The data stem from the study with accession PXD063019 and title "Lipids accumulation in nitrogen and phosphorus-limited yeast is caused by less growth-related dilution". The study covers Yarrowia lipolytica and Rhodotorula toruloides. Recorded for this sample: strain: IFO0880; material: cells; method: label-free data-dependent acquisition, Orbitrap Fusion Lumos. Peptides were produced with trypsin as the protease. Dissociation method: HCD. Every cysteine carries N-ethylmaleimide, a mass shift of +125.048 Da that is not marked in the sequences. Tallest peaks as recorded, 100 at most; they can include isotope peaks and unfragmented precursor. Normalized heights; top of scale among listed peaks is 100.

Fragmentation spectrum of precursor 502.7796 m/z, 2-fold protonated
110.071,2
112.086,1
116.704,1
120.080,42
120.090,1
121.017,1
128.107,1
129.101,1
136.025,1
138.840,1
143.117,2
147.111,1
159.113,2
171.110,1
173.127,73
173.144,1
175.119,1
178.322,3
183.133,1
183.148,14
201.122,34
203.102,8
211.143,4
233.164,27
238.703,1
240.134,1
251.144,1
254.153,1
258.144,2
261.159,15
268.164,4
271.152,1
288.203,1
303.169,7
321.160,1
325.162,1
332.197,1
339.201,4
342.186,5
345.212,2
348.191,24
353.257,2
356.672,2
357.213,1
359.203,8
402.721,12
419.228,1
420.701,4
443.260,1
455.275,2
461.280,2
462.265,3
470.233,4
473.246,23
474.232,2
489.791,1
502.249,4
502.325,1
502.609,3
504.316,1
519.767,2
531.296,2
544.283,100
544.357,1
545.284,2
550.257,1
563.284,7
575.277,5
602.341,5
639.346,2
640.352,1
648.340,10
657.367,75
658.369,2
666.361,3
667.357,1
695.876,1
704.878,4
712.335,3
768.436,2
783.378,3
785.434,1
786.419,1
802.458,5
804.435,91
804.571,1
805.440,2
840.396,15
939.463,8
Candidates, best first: {"SLFLANRPS": "high"}
PTMs: none
Calculated mass: 1003.5451 Da
Precursor error: -0.4 ppm
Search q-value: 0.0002
Termini: one end was not made by the enzyme
Peak annotations: 544.283 (y5), 804.435 (y7), 657.367 (y6), 173.127 (a2), 120.080 (Imm-F), 201.122 (b2), 233.164 (int(LF-28)), 348.191 (b3), 473.246 (y4), 261.159 (int(LF)), 402.721 (y7^2), 203.102 (y2), 359.203 (y3), 342.186 (int(ANR)), 802.458 (b7), 658.369 (y6 M+1), 805.440 (y7 M+1), 455.275 (int(LANR)), 461.280 (b4), 545.284 (y5 M+1), 785.434 (b7-17), 443.260 (b4-18), 271.152 (int(NR)), 332.197 (int(FLA)), 786.419 (y7-18), 112.086 (Imm-R-17)